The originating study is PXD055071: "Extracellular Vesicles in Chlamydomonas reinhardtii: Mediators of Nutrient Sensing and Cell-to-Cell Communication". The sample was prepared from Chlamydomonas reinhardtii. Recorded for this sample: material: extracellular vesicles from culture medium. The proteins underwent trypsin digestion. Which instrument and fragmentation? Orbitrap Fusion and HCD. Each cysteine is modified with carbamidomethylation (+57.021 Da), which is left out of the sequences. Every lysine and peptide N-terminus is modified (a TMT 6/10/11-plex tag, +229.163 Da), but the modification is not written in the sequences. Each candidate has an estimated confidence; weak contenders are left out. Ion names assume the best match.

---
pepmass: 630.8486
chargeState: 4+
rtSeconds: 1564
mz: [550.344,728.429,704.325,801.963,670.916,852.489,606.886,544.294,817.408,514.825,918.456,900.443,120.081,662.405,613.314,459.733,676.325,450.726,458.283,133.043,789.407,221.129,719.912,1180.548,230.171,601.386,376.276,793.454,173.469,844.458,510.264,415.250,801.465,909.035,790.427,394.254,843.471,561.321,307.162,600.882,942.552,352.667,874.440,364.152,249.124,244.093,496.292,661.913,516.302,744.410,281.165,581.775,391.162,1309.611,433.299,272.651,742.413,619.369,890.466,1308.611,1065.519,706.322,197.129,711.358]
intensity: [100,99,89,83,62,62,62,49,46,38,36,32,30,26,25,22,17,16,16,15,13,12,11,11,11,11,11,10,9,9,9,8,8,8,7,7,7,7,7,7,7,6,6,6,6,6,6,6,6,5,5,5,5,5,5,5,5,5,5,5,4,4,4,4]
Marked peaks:
376.276: y1
433.299: y2
394.254: y5++
458.283: y6++
514.825: y7++
550.344: y8++
606.886: y9++
670.916: y10++
728.429: y11++
801.963: y12++
852.489: y13++
909.035: y14++
415.250: b3
544.294: b4
704.325: b5
817.408: b6
918.456: b7
1065.519: b8
1180.548: b9
1308.611: b10
661.913: y10-H2O++
662.405: y10-NH3++
719.912: y11-NH3++
793.454: y12-NH3++
900.443: b7-H2O
516.302: a4
890.466: a7
221.129: TF-CO internal
244.093: DQ internal
249.124: TF internal
364.152: TFD internal
391.162: FDQ internal
120.081: immonium F
133.043: immonium C(cam)
230.171: cleaved tag
1309.611: b10 isotope
Top hit: AGGECLTFDQLALQRPTGK
Confidence in the match: 99%
Share of listed intensity explained: 81%; Backbone bonds with an ion: 14 of 18; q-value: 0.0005; Protein: Large ribosomal subunit protein uL15/eL18 domain-containing protein (CHLRE_12g512600v5, A8IKZ2); Location: 115-133